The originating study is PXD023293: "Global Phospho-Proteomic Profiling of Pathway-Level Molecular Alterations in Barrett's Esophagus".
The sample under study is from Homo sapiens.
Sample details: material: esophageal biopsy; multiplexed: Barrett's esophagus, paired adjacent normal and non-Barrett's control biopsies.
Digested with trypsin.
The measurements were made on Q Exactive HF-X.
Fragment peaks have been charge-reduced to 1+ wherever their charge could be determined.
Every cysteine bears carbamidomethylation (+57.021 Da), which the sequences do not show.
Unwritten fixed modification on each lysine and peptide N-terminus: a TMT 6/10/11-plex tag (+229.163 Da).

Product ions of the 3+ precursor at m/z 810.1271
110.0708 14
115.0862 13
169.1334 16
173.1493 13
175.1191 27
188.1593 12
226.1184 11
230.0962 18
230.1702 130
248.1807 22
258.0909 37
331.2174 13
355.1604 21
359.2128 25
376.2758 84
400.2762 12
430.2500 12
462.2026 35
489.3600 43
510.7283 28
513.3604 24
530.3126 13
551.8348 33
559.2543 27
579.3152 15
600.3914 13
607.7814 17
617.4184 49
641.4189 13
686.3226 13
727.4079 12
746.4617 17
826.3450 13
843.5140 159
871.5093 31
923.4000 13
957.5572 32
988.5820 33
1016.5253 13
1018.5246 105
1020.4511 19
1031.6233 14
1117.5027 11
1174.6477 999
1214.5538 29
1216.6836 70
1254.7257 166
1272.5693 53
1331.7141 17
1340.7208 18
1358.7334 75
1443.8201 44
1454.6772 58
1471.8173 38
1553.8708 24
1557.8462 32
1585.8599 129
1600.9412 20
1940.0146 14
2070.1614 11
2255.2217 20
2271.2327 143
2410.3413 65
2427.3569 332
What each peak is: 1174.6477 (b7); 1254.7257 (y9); 843.5140 (y5); 230.1702 (intact tag); 1585.8599 (b11); 376.2758 (y1); 1358.7334 (b9); 617.4184 (y3); 1443.8201 (a10); 489.3600 (y2); 1471.8173 (b10); 988.5820 (b5); 957.5572 (y6); 359.2128 (b1); 355.1604 (internal PEQ); 1340.7208 (b9-18); 746.4617 (y4); 579.3152 (b7-17^2); 1940.0146 (b14); 331.2174 (a1); 600.3914 (y3-17); 530.3126 (b6^2); 430.2500 (b2); 727.4079 (b10-18^2); 2070.1614 (y15)
Proposed peptides:
  EANSKADPSLNPEQLK | secure, 99%
Mods: only the fixed ones; Calculated mass: 2427.3578 Da; Mass error: +0.7 ppm; Share of listed intensity explained: 60%; Backbone bonds with an ion: 12 of 15; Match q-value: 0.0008; Protein's organism: Homo sapiens; Order not shown by the fragments: N3-K5, P8-S9